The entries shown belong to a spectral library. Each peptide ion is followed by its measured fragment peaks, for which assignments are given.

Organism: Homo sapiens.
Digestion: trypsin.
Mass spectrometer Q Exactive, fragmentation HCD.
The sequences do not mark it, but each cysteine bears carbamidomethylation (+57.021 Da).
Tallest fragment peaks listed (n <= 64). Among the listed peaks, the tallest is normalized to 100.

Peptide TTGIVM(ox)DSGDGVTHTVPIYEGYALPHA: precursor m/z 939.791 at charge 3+
110.0718	9	Imm-H
130.0868	11	?
136.0761	4	Imm-Y
143.1182	13	internal-GI-CO
157.0977	6	internal-GV
166.0622	5	?
166.0864	5	?
171.1131	7	internal-GI
175.1081	17	a2
183.1495	8	internal-PI-CO
185.0925	9	b2-H2O
203.1030	22	b2
207.1248	5	internal-PH-CO
211.1445	6	internal-PI
227.1145	19	y2
235.1197	26	internal-PH
237.0989	5	?
242.1140	39	b3-H2O
247.1113	4	internal-VM(ox)
260.1248	37	b3
270.1815	6	internal-GIV
272.1607	6	internal-TGI
306.1567	14	y3-H2O
324.1673	100	y3
327.2037	6	?
345.2141	38	a4
355.1983	6	b4-H2O
362.1400	4	internal-VM(ox)D
373.2091	25	b4
437.2516	9	y4
444.2827	5	a5
454.2664	7	b5-H2O
472.2784	8	b5
501.1838	6	?
503.2532	5	internal-PIYE
508.2894	5	y5
572.2214	8	?
615.8140	8	y11(2+)
643.2578	6	?
728.3746	9	y7
735.8329	4	b15-H2O(2+)
744.8365	4	b15(2+)
794.3730	10	b16(2+)
857.4147	4	y8
907.4562	11	?
913.4691	4	?
919.3970	5	?
969.4257	3	?
1018.4579	4	?
1020.4792	10	y9
1042.5092	7	y20(2+)
1098.4542	4	?
1100.0247	8	y21(2+)
1116.4652	8	?
1133.5563	4	y10
1141.5487	5	y22-CH4SO(2+)
1173.5444	12	y22(2+)
1191.0792	5	y23-CH4SO(2+)
1191.5764	8	y23-CH4SO(2+) 13C
1215.5374	7	?
1223.0815	11	y23(2+)
1230.6190	42	y11
1329.6885	5	y12
1430.7349	4	y13
ID confidence: 99%

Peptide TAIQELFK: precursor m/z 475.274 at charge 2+
101.0716	26	Imm-Q
102.0556	12	Imm-E
110.0720	18	?
116.0714	6	?
120.0814	82	Imm-F
129.1028	32	y1-H2O
130.0504	5	?
130.0693	14	?
130.0867	20	y1-NH3
136.0761	29	?
143.1184	7	?
145.0976	100	a2
147.1133	35	y1
150.1282	7	?
155.0818	5	b2-H2O
157.1341	12	internal-AI-CO
159.0924	5	?
168.1387	6	?
169.1333	5	?
173.0927	54	b2
175.1196	23	?
183.1499	6	?
185.0926	10	?
185.1290	5	internal-AI
185.1656	6	?
187.1446	46	?
197.1290	7	?
201.1242	16	?
213.0875	6	?
213.1604	5	?
215.1395	16	internal-EL-CO
229.1186	7	?
233.1658	11	internal-LF-CO
242.1506	14	internal-IQ
243.1340	6	internal-EL
247.1083	5	?
249.1245	7	?
258.1094	9	internal-QE
260.1978	9	?
261.1613	7	internal-LF
263.1398	39	?
277.1204	7	?
293.1325	8	?
294.1820	19	y2
371.1937	25	internal-IQE
389.2292	6	y6(2+)
401.2309	4	?
407.2670	15	y3
418.2002	6	?
429.1629	6	?
452.2251	4	?
484.2778	6	internal-IQEL
519.2908	6	?
536.3116	17	y4
587.3529	6	?
628.3424	19	?
635.3812	5	?
646.3577	7	y5-H2O
647.3433	18	y5-NH3
657.3976	5	?
664.3685	32	y5
734.4225	13	?
777.4526	48	y6
848.4888	10	y7
ID confidence: 99%

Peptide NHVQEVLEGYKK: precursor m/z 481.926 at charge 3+
101.0717	5	Imm-Q
102.0557	11	Imm-E
110.0719	11	Imm-H
120.0484	4	?
120.0813	8	?
129.1027	40	y1-H2O
130.0868	7	y1-NH3
136.0762	11	Imm-Y
143.0819	5	?
147.1132	13	y1
150.1283	6	?
153.0664	5	?
157.1341	4	?
171.0770	12	?
173.0927	5	?
175.1196	21	?
189.0876	9	?
197.1291	7	?
199.0719	10	?
201.1241	4	?
212.1036	5	?
212.1396	5	?
215.1396	5	?
216.0990	4	?
217.0829	5	?
225.1239	5	?
230.1506	15	?
243.1350	4	?
252.1103	9	b2
274.1881	5	?
275.2094	5	y2
276.1383	5	?
294.1489	29	?
308.1614	51	?
313.1151	4	?
316.6801	10	?
326.1721	37	?
351.1760	5	b3
351.2063	5	?
356.6754	8	?
365.1842	6	?
369.2158	4	y6(2+)
376.2253	4	?
379.1989	15	?
391.2068	4	?
395.1978	4	?
400.2202	8	?
418.2307	100	?
424.2574	6	?
429.1817	7	?
464.2189	10	?
479.2375	5	b4
495.2953	6	y4
535.3033	4	?
569.3051	4	?
608.2797	14	b5
624.3379	7	y5
632.3538	35	?
691.3332	4	?
692.3396	5	?
707.3494	5	b6
737.4233	5	y6
746.3961	9	?
795.4750	4	?
ID confidence: 99%

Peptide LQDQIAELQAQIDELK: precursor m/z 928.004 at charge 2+
101.0716	19	Imm-Q
120.0813	25	?
129.1028	18	y1-H2O
130.0867	10	y1-NH3
131.1183	40	?
136.0762	15	?
147.1133	21	y1
175.1201	10	?
183.1499	11	?
211.1447	10	?
214.1554	11	a2
225.1240	24	b2-NH3
231.0620	13	?
242.1506	98	b2
244.0935	69	internal-QD
260.1976	17	y2
325.1879	13	?
337.2243	12	?
340.1526	10	b3-NH3
355.1255	14	?
357.1781	66	b3
372.1516	20	internal-QDQ
374.2049	26	?
388.0995	39	?
389.2414	10	y3
428.2136	13	internal-DQIA
468.2086	24	b4-NH3
470.2662	11	?
473.1891	24	?
485.2360	57	b4
501.1838	63	?
504.2677	29	y4
530.2855	14	?
539.2460	11	?
556.2743	10	?
557.2608	12	?
570.3295	18	a5
572.2217	86	?
581.2962	10	b5-NH3
598.3229	21	b5
617.3557	21	y5
643.2589	67	?
652.3682	16	?
670.3495	12	?
671.2529	10	?
728.3830	10	y6-NH3
745.4026	25	?
751.4362	11	?
756.3427	21	?
794.2952	11	?
798.4036	18	b7
816.4481	45	y7
893.3644	20	?
901.3066	11	?
944.5078	32	y8
992.4394	16	?
1000.3647	11	?
1057.5919	40	y9
1099.4397	9	?
1105.5236	9	?
1186.6350	39	y10
1257.6730	100	y11
1370.7595	24	y12
1613.8469	26	y14
ID confidence: 99%